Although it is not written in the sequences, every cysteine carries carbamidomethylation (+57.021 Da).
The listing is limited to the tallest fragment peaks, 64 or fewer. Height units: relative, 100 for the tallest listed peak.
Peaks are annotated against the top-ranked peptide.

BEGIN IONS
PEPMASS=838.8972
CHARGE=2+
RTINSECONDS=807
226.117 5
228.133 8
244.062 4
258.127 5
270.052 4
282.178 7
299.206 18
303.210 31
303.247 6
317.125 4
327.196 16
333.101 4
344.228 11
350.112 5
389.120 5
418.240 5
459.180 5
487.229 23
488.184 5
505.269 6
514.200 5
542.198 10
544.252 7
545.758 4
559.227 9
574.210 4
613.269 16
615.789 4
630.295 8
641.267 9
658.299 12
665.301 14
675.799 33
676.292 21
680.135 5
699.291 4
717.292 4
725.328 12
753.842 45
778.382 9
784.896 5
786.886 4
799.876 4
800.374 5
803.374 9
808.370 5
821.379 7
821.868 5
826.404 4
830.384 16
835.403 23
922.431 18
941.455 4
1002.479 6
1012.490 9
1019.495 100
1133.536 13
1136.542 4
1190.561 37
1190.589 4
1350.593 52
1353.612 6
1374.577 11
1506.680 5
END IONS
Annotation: 303.210 [y2]; 418.240 [y3]; 505.269 [y4]; 665.301 [y5]; 778.382 [y6]; 835.403 [y7]; 922.431 [y8]; 1019.495 [y9]; 1133.536 [y10]; 1190.561 [y11]; 1350.593 [y12]; 675.799 [y12^2]; 725.328 [y13^2]; 1506.680 [y14]; 753.842 [y14^2]; 803.374 [y15^2]; 228.133 [b3]; 487.229 [b5]; 544.252 [b6]; 658.299 [b7]; 1012.490 [b11]; 1374.577 [b14]; 1002.479 [y9-NH3]; 641.267 [b7-NH3]; 830.384 [prec-NH3^2]; 317.125 [internal-GVC]
Possible identities:
1) AVGVCGNPSGLCSDKR (high, 99%)
PTMs: only the fixed ones; Molecular formula: C66H113N23O24S2; Theoretical neutral mass: 1675.7770 Da; Mass error: +1.7 ppm; Cleavages seen: 14 of 15; Observed mass: 1675.780 Da; Residues whose order the peaks leave open: K15-R16

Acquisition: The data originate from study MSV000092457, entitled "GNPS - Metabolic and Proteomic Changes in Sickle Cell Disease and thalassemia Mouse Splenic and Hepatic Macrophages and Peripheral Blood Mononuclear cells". The sample originates from Mus musculus. The study asks how macrophage metabolism and proteome are reprogrammed in two mouse models of beta-globin disorders: Berkeley sickle cell mice (Berk-ss) and beta-thalassemia mice (Hbbth3/+). Both are compared with background C57BL6/J mice. Spleen macrophages, liver macrophages and peripheral blood mononuclear cells were profiled by metabolomics and proteomics. Recorded for this sample: material: spleen macrophages; health: beta-thalassemia; genotype: Hbbth3/+ (heterozygous beta1/beta2 globin deletion). The digestion used trypsin. Mass spectrometer: timsTOF Pro 2.